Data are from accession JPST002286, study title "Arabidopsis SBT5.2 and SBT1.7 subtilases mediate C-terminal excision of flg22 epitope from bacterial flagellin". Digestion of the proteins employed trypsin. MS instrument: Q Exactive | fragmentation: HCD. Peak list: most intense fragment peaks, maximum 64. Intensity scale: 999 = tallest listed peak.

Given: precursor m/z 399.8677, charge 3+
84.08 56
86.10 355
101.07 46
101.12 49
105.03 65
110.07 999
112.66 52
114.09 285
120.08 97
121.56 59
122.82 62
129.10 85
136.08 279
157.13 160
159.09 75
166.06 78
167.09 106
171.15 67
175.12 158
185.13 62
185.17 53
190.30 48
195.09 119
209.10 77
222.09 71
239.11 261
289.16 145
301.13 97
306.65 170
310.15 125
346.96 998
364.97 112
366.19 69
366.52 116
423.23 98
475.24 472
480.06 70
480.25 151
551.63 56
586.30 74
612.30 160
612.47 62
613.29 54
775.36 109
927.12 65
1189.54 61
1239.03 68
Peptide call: THAIYHWNR - 99%
Formula: C55H76N18O13 | Bond coverage: 8 of 8
Fragment annotation:
84.08 56 unassigned
86.10 355 imm L/I
101.07 46 unassigned
101.12 49 unassigned
105.03 65 unassigned
110.07 999 imm H
112.66 52 unassigned
114.09 285 unassigned
120.08 97 unassigned
121.56 59 unassigned
122.82 62 unassigned
129.10 85 unassigned
136.08 279 imm Y
157.13 160 AI-CO internal
159.09 75 imm W
166.06 78 unassigned
167.09 106 unassigned
171.15 67 unassigned
175.12 158 y1
185.13 62 AI internal
185.17 53 unassigned
190.30 48 unassigned
195.09 119 unassigned
209.10 77 HA internal
222.09 71 unassigned
239.11 261 b2
289.16 145 y2
301.13 97 YH internal
306.65 170 y4^2
310.15 125 b3
346.96 998 unassigned
364.97 112 unassigned
366.19 69 y8^3
366.52 116 unassigned
423.23 98 b4
475.24 472 y3
480.06 70 unassigned
480.25 151 y7^2
551.63 56 unassigned
586.30 74 b5
612.30 160 y4
612.47 62 unassigned
613.29 54 unassigned
775.36 109 y5
927.12 65 unassigned
1189.54 61 unassigned
1239.03 68 unassigned